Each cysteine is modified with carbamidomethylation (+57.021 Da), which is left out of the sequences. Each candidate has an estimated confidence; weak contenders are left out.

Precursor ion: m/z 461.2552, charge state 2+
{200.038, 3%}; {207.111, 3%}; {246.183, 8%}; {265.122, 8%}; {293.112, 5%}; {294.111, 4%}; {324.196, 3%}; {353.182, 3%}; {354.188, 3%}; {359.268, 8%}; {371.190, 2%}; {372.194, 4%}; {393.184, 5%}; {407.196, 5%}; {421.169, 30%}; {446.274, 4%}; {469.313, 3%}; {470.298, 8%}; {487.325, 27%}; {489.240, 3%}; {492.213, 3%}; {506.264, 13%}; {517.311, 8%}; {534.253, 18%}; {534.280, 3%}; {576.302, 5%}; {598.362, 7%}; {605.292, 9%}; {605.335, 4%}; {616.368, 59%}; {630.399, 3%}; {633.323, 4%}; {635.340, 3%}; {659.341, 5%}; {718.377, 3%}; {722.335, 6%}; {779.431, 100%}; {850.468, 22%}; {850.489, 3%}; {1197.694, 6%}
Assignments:
y2 +VK: 246.183
y3 +I: 359.268
y4 +Q: 487.325
y5 +E: 616.368
y6 +Y: 779.431
y7 +A: 850.468
y4-H2O: 469.313
y4-NH3: 470.298
y5-H2O: 598.362
internal YE: 293.112
internal AYEQ: 492.213
internal YEQI: 534.253
Sequence: AAYEQIVK 90%
Modified residues: none
Monoisotopic mass: 920.4967 Da
Mass error: -1.0 ppm
Explained intensity: 64%
Cleavages seen: 6 of 7
Precursor neutral mass: 920.496 Da

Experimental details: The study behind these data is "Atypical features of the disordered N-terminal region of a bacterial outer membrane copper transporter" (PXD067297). Species: Caulobacter vibrioides NA1000. Sample conditions: strain: NA1000; medium: PYE. The protease used was trypsin. MS used: timsTOF Pro.